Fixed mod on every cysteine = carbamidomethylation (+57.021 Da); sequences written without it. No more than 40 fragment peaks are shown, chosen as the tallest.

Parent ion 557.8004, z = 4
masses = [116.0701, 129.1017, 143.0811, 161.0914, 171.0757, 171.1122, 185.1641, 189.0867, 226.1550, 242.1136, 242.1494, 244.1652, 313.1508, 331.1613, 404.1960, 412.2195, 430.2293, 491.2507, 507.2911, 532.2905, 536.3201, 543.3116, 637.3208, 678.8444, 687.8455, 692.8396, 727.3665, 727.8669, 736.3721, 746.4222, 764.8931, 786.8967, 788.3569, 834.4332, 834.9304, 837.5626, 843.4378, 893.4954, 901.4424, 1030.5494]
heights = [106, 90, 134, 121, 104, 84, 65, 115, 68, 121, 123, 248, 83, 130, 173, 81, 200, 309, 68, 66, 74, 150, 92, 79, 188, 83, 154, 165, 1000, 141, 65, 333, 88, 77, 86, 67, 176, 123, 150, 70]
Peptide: STAAVILTPTENHFTLKCPK
Confidence in the match: firm, 99%
Other contenders: none in contention
Elemental formula: C99H162N26O30S
Calculated monoisotopic mass: 2227.1671 Da
Precursor error: +2.4 ppm
Bonds covered: 14 of 19
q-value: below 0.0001
Neutral mass: 2227.172 Da
Labelled peaks:
m/z 129.1017: y1-H2O
m/z 143.0811: int(AA)
m/z 161.0914: a2
m/z 171.0757: b2-H2O
m/z 171.1122: int(AV)
m/z 189.0867: b2
m/z 226.1550: y2-H2O
m/z 242.1136: b3-H2O
m/z 242.1494: int(AAV)
m/z 244.1652: y2
m/z 313.1508: b4-H2O
m/z 331.1613: b4
m/z 404.1960: y3
m/z 412.2195: b5-H2O
m/z 430.2293: b5
m/z 491.2507: y12^3
m/z 532.2905: y4
m/z 543.3116: b6
m/z 637.3208: y10^2
m/z 678.8444: y11-H2O^2
m/z 687.8455: y11^2
m/z 727.3665: y12-H2O^2
m/z 727.8669: y12-H2O^2 isotope
m/z 736.3721: y12^2
m/z 746.4222: y6
m/z 786.8967: y13^2
m/z 834.4332: y14-H2O^2
m/z 834.9304: y14-NH3^2
m/z 843.4378: y14^2
m/z 893.4954: y7
m/z 1030.5494: y8

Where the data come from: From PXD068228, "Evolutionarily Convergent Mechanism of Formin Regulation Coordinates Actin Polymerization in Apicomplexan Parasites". Organism(s): Toxoplasma gondii ME49. Conditions of this sample: strain: ME49; extract: in-gel tryptic digest. The sample was digested using trypsin. Acquisition instrument: Orbitrap Eclipse.